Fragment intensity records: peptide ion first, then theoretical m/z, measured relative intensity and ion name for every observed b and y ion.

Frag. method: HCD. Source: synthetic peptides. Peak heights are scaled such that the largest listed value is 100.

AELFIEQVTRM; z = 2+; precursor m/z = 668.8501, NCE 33
150.058 3 (y1)
201.087 100 (b2)
306.159 14 (y2)
314.171 75 (b3)
407.207 24 (y3)
438.734 2 (y7^2)
461.239 20 (b4)
506.276 19 (y4)
512.268 2 (y8^2)
574.324 3 (b5)
634.334 40 (y5)
703.366 1 (b6)
763.377 97 (y6)
876.461 85 (y7)
1023.529 64 (y8)
1136.613 21 (y9)

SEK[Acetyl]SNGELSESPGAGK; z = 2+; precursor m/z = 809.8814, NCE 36
147.113 2 (y1)
204.134 16 (y2)
217.082 7 (b2)
275.171 11 (y3)
332.193 9 (y4)
387.187 29 (b3)
429.246 100 (y5)
474.219 2 (b4)
516.278 39 (y6)
645.320 7 (y7)
732.352 28 (y8)
845.436 21 (y9)
974.479 6 (y10)
1031.500 16 (y11)
1145.543 9 (y12)
1232.575 17 (y13)

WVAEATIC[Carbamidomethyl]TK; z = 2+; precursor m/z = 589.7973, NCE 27
147.113 1 (y1)
248.160 2 (y2)
286.155 33 (b2)
357.192 6 (b3)
408.191 9 (y3)
486.235 3 (b4)
521.275 5 (y4)
622.323 11 (y5)
693.360 16 (y6)
822.403 16 (y7)
893.440 100 (y8)
992.508 11 (y9)

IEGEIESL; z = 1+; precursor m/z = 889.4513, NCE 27
132.102 2 (y1)
219.134 7 (y2)
243.134 39 (b2)
300.155 30 (b3)
348.177 6 (y3)
429.198 100 (b4)
461.261 8 (y4)
542.282 23 (b5)
647.325 4 (y6)
671.325 18 (b6)
758.357 9 (b7)
776.367 3 (y7)

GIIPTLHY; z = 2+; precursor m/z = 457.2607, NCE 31
171.113 32 (b2)
182.081 3 (y1)
284.197 6 (b3)
315.666 38 (y5^2)
319.140 76 (y2)
372.208 4 (y6^2)
432.224 18 (y3)
533.272 14 (y4)
630.325 100 (y5)
743.409 13 (y6)